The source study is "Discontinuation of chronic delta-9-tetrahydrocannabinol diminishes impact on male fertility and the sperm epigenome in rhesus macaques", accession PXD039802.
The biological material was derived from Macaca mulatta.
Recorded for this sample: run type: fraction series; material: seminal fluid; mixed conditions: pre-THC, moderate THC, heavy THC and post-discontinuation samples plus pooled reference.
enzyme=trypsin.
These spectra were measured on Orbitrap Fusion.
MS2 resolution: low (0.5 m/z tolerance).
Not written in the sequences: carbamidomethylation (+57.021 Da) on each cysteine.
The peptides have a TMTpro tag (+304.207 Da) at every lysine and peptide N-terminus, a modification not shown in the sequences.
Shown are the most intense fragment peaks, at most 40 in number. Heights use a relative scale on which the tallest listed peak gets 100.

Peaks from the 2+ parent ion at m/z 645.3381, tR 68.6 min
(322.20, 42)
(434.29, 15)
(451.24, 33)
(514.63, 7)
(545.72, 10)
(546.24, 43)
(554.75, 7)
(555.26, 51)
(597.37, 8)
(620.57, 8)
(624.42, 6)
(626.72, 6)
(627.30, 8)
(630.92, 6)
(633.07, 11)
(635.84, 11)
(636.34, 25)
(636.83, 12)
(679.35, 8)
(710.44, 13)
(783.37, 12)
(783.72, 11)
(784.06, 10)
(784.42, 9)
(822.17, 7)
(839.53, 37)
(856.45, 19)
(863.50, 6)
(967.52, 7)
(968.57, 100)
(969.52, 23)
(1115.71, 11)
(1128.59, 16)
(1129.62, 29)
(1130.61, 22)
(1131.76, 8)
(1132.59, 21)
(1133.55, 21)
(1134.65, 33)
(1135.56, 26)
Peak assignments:
322.20: y2 +FR
451.24: y3 +E
856.45: y6 +YLE
434.29: b1 +E
597.37: b2 +Y
710.44: b3 +L
839.53: b4 +E
968.57: b5 +E
1115.71: b6 +F
636.34: precursor-H2O++
969.52: b5 iso1
Interpretation: EYLEEFR (0.99)
Modifications: only the fixed ones; Formula: C53[13C]7H89N11[15N]2O18; Precursor mass error: -0.6 ppm; Matched intensity: 43%; Cleavages seen: 6 of 6; Order taken from the database: none